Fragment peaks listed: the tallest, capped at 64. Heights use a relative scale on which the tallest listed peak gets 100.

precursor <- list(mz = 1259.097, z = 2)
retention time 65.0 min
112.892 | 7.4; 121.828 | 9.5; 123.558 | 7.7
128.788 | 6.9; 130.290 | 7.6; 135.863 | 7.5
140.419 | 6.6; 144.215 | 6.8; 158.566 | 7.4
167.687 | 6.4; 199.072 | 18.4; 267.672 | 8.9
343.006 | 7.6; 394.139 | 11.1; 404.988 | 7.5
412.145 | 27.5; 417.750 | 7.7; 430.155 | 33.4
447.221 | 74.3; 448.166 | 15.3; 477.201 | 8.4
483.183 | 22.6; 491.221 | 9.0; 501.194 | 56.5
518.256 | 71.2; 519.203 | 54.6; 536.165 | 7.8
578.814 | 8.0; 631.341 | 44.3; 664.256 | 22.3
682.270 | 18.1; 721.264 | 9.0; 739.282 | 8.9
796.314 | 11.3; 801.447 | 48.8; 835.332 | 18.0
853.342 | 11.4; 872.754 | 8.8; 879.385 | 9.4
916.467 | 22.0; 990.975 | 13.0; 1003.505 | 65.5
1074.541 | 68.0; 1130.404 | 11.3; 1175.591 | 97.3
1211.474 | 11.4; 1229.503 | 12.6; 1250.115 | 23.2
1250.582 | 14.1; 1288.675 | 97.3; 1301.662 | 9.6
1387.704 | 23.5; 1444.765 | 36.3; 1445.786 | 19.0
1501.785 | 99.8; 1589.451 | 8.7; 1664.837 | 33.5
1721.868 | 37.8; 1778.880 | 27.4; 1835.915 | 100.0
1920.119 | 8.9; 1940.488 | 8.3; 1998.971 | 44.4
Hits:
  (+42.01)-SSSSGAYGGGYGGVLTASDGLLAGNEK 0.99
Formula: C106H165N29O42
Bonds covered: 17 of 26
Order taken from the database: S1-G5, G13-V14, G20-L21, G24-K27
Identified fragments: {"b2-H2O": 199.072, "b5-H2O": 430.155, "y4": 447.221, "b5": 448.166, "b6-H2O": 501.194, "y5": 518.256, "b6": 519.203, "y6": 631.341, "b7-H2O": 664.256, "b7": 682.270, "b8": 739.282, "b9": 796.314, "y8": 801.447, "y9": 916.467, "y10": 1003.505, "y11": 1074.541, "y12": 1175.591, "b14": 1229.503, "precursor-NH3++": 1250.582, "y13": 1288.675, "y15": 1444.765, "y16": 1501.785, "y17": 1664.837, "y18": 1721.868, "y19": 1778.880, "y20": 1835.915, "y21": 1998.971}

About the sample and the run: The sample under study is from Homo sapiens. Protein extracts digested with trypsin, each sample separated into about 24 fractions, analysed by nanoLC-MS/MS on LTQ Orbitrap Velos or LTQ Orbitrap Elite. Dissociation method: HCD.